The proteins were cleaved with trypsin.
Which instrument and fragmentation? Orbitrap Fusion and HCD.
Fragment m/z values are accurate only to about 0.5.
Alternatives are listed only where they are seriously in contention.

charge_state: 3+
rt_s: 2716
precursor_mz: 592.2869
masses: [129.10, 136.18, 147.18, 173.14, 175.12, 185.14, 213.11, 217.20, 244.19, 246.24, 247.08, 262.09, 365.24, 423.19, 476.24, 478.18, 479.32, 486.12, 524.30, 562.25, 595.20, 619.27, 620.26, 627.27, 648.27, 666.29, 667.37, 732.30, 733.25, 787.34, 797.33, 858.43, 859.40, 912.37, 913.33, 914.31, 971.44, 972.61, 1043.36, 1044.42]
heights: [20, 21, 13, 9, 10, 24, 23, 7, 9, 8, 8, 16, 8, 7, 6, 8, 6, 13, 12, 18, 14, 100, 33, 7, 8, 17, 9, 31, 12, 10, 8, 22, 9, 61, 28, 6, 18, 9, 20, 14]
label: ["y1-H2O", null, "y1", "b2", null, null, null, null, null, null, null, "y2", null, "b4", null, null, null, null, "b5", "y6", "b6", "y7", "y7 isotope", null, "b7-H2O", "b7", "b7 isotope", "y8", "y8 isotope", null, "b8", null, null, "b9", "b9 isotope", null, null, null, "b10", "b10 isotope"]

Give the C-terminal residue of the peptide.
That is lysine (K).

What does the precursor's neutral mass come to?
1773.839 Da, which is the difference m/z − 1.00728 multiplied by 3.

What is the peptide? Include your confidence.
TAIHTAAMDMLGGSGVDK
Confidence: almost certain
Other possibilities: -

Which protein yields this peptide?
Hydroxysteroid dehydrogenase-like protein 2 (hsdl2, Q6PAY8), residues 199 to 216.

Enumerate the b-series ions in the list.
b2, b4, b5, b6, b7, b8, b9 and b10.